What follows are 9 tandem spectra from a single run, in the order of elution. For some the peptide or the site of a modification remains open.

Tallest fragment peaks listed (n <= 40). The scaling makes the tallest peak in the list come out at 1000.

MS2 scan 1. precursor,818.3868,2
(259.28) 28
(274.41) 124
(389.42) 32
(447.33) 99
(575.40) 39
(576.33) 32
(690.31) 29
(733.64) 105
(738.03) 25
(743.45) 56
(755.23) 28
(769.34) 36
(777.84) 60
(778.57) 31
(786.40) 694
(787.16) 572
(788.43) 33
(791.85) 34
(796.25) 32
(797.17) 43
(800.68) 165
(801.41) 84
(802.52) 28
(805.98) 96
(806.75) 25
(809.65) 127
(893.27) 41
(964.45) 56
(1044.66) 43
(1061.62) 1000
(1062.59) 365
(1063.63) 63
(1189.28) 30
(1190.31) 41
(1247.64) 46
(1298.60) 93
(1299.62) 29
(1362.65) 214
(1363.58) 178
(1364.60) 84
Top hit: VAM[Oxidation]EKPASTNSDDVR
Assignment confidence: firm, 99%
Next best: none close
Mods: oxidation on M3
Precursor mass error: +1.3 ppm
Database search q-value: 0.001
Protein match: Glucose-6-phosphate 1-dehydrogenase (G6PD, P11413)
Fragment assignments: y(2) = 274.41; y(3) = 389.42; y(8) = 893.27; y(9) = 964.45; y(10) = 1061.62; y(13)²⁺ = 733.64; b(4) = 447.33; b(5) = 575.40; b(7) = 743.45; b(12) = 1247.64; b(13) = 1362.65; y(7)-H2O = 788.43; y(10)-NH3 = 1044.66; prec-H2O²⁺ = 809.65; y(10) iso1 = 1062.59; b(13) iso1 = 1363.58

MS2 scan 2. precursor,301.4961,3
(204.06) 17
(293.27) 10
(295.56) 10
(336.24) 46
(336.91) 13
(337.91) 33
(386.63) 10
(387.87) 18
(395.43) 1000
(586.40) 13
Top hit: IDH[Carbamidomethyl]YLGK
Assignment confidence: tentative, 60%
Next best: ID[Carbamidomethyl]HYLGK (speculative, 5%)
Localization is not certain.
Fragment assignments for the leading candidate: y(5)²⁺ = 337.91; y(6)²⁺ = 395.43

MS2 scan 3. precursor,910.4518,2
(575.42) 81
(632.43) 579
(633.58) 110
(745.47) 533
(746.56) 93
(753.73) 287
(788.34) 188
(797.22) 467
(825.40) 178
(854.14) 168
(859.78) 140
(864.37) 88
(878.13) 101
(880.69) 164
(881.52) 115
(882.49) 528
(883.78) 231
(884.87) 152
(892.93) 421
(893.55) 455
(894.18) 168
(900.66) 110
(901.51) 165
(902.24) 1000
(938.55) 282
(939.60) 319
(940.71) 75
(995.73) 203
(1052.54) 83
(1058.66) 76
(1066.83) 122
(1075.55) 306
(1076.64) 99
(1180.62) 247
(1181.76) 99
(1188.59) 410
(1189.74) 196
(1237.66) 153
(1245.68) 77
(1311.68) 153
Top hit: LNSH[Carbamidomethyl]MNALHLGSQANR
Assignment confidence: fair, 80%
Next best: LNSHM[Carbamidomethyl]NALHLGSQANR (speculative, 5%)
Localization is not certain.
Protein match: Glucose-6-phosphate 1-dehydrogenase (G6PD, P11413)
Fragment assignments for the leading candidate: y(5) = 575.42; y(6) = 632.43; y(7) = 745.47; y(8) = 882.49; y(11) = 1180.62; y(12) = 1311.68; y(14)²⁺ = 797.22; y(15)²⁺ = 854.14; b(7) = 825.40; b(8) = 938.55; b(9) = 1075.55; b(10) = 1188.59; b(11) = 1245.68; b(9)-NH3 = 1058.66; prec-H2O²⁺ = 901.51; y(6) iso1 = 633.58; y(7) iso1 = 746.56; b(9) iso1 = 1076.64; y(11) iso1 = 1181.76; b(10) iso1 = 1189.74

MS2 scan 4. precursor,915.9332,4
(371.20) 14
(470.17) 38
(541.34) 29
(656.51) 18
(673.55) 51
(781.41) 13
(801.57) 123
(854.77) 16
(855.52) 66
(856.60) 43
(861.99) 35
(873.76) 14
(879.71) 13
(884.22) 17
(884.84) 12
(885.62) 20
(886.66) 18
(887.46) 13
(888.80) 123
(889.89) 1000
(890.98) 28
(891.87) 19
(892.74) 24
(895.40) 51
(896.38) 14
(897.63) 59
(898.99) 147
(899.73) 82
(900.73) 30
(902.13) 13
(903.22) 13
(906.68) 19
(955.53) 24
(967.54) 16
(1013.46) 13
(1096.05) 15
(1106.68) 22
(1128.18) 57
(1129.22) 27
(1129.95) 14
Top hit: no reliable match

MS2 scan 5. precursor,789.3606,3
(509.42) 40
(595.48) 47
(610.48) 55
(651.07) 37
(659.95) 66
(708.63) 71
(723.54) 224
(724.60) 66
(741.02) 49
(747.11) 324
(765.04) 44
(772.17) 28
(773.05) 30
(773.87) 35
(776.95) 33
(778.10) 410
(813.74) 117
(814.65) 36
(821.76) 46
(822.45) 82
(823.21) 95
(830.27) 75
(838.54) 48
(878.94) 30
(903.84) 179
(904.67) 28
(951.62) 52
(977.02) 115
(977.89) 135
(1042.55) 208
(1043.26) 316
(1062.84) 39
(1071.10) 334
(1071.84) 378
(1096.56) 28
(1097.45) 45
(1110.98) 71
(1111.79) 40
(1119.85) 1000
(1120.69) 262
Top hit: no reliable match

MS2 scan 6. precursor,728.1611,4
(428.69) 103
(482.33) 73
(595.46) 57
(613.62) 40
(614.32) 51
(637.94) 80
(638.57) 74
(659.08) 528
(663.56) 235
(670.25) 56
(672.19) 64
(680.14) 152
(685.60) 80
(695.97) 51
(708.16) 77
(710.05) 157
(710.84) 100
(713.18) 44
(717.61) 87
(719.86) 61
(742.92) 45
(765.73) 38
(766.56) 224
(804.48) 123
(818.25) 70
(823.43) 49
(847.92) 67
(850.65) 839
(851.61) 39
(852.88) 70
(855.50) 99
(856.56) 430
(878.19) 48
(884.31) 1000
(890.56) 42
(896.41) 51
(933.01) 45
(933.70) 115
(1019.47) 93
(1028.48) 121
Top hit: IFTPLLHQIELE[Carbamidomethyl]KPKPIPYIYGSR
Assignment confidence: speculative, 10%
Next best: IFTPLLHQIE[Carbamidomethyl]LEKPKPIPYIYGSR (speculative, 10%); IFTPLLH[Carbamidomethyl]QIELEKPKPIPYIYGSR (speculative, 10%)
Localization is not certain.
Fragment assignments for the leading candidate: y(4) = 482.33; y(5) = 595.46; y(7) = 855.50; y(7)²⁺ = 428.69; y(12)²⁺ = 710.05; y(22)³⁺ = 884.31; b(6) = 685.60; b(17)²⁺ = 1028.48; b(8)-NH3 = 933.70; b(7)-H2O or b(20)-H2O³⁺ = 804.48

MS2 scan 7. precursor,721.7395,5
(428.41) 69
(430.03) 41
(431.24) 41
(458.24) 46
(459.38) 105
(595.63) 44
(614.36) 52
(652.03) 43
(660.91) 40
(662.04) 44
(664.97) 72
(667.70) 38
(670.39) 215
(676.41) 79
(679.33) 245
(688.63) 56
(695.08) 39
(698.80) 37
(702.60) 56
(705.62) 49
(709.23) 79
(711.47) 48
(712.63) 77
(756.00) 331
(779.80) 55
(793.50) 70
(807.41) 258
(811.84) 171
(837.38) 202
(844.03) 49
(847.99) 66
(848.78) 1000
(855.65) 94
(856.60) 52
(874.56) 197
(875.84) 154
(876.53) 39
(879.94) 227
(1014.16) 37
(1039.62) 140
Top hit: DVM[Oxidation]QN[Deamidated]HLLQMLC[Carbamidomethyl]LVAMEKPASTNSDDVRDEK
Assignment confidence: speculative, 15%
Next best: DVMQN[Deamidated]HLLQM[Oxidation]LC[Carbamidomethyl]LVAMEKPASTNSDDVRDEK (speculative, 10%); DVM[Oxidation]Q[Deamidated]NHLLQMLC[Carbamidomethyl]LVAMEKPASTNSDDVRDEK (speculative, 10%); DVM[Oxidation]QNHLLQ[Deamidated]MLC[Carbamidomethyl]LVAMEKPASTNSDDVRDEK (speculative, 5%)
Localization is not certain.
Fragment assignments for the leading candidate: y(7) = 876.53; y(20)³⁺ = 756.00; y(23)³⁺ = 879.94; b(10)²⁺ = 614.36; b(13)²⁺ = 807.41

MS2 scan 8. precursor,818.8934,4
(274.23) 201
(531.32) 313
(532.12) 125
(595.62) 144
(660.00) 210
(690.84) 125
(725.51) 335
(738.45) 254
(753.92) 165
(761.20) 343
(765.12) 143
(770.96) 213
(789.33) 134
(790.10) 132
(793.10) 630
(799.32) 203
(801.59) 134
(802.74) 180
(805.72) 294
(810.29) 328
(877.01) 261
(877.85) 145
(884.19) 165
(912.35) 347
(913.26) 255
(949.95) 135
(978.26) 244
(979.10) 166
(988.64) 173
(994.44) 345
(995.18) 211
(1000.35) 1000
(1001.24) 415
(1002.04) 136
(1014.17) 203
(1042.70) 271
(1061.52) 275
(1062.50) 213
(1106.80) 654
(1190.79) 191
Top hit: not identified

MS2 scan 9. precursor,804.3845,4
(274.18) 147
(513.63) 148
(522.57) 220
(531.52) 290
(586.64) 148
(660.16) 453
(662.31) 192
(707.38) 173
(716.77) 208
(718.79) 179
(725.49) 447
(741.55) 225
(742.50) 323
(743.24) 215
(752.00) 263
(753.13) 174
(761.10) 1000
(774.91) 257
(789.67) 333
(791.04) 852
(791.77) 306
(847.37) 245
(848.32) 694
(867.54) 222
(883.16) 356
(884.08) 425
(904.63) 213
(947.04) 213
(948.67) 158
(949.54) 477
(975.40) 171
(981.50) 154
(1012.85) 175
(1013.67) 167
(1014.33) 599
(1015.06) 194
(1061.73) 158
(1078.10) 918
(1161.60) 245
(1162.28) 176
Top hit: DVM[Oxidation]QN[Ammonia-loss]HLLQMLC[Carbamidomethyl]LVAMEKPASTNSDDVR
Assignment confidence: speculative, 20%
Next best: DVM[Oxidation]QNHLLQ[Ammonia-loss]MLC[Carbamidomethyl]LVAMEKPASTNSDDVR (speculative, 5%); DVMQNHLLQ[Ammonia-loss]M[Oxidation]LC[Carbamidomethyl]LVAMEKPASTNSDDVR (speculative, 5%); DVM[Oxidation]Q[Ammonia-loss]NHLLQMLC[Carbamidomethyl]LVAMEKPASTNSDDVR (speculative, 5%)
Localization is not certain.
Fragment assignments for the leading candidate: y(2) = 274.18; y(10) = 1061.73; y(10)²⁺ = 531.52; y(12)²⁺ = 660.16; y(13)²⁺ = 725.49; y(14)²⁺ = 761.10; y(17)²⁺ = 947.04; b(11)²⁺ = 662.31; b(14)²⁺ = 848.32; b(15)²⁺ = 883.16; b(18)³⁺ = 718.79; b(20)²⁺ = 1161.60; b(20)³⁺ = 774.91; b(24)³⁺ = 904.63; b(26)³⁺ = 981.50; b(27)³⁺ = 1014.33; y(14)-H2O²⁺ = 752.00

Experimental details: Source organism: Homo sapiens. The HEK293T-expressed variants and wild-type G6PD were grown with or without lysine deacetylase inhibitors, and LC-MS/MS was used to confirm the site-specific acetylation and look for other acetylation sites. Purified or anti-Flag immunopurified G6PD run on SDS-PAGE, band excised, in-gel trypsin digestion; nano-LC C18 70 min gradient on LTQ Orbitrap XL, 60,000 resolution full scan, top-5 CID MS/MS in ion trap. Proteins were subjected to digestion with trypsin. Fragmentation | CID. Fragment tolerance: 0.5 m/z.